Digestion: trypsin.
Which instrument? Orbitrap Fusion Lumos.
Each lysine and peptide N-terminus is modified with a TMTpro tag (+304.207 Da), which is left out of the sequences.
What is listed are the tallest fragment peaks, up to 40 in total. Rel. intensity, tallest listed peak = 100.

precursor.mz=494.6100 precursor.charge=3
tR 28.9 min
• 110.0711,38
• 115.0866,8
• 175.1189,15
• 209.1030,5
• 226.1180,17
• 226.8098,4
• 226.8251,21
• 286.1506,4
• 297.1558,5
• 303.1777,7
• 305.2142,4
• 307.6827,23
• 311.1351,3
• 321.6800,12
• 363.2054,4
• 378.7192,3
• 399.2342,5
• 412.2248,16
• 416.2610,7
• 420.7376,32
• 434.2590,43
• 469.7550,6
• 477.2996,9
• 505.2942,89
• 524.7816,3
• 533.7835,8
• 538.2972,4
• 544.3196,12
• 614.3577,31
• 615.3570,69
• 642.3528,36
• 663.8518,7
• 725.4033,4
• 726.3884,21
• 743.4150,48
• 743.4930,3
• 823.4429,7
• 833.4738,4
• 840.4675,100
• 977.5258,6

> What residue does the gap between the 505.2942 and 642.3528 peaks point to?
The gap is 137.0586, which matches histidine (H), residue mass 137.0589.

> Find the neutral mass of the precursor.
Computed: 1480.808 Da. Method: (m/z − 1.00728) × 3.

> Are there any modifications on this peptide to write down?
No modification to report.

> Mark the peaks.
m/z 175.12: y1 +R
m/z 303.18: y2 +Q
m/z 416.26: y3 +L
m/z 544.32: y4 +Q
m/z 615.36: y5 +A
m/z 743.42: y6 +Q
m/z 840.47: y7 +P
m/z 420.74: y7^2
m/z 977.53: y8 +H
m/z 524.78: y9^2 +A
m/z 434.26: b1 +E
m/z 505.29: b2 +A
m/z 642.35: b3 +H
m/z 321.68: b3^2
m/z 469.76: b6^2 +PQA
m/z 533.78: b7^2 +Q
m/z 286.15: y2-NH3
m/z 399.23: y3-NH3
m/z 726.39: y6-NH3
m/z 823.44: y7-NH3
m/z 412.22: y7-NH3^2
m/z 477.30: a2
m/z 614.36: a3
m/z 209.10: internal AH
m/z 226.12: internal PQ
m/z 297.16: internal PQA
m/z 538.30: internal PQAQL
m/z 110.07: imm H
m/z 305.21: tag ion

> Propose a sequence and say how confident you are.
EAHPQAQLQR
Chance of being right: 99%

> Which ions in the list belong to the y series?
y1, y2, y3, y4, y5, y6, y7, y8 and y9.

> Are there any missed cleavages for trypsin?
No.

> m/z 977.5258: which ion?
m/z 977.5258 is due to y8, that is, the last 8 residues (HPQAQLQR), charge 1+.

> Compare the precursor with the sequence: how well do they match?
Theory gives m/z 494.6096; the error is then +0.7 ppm.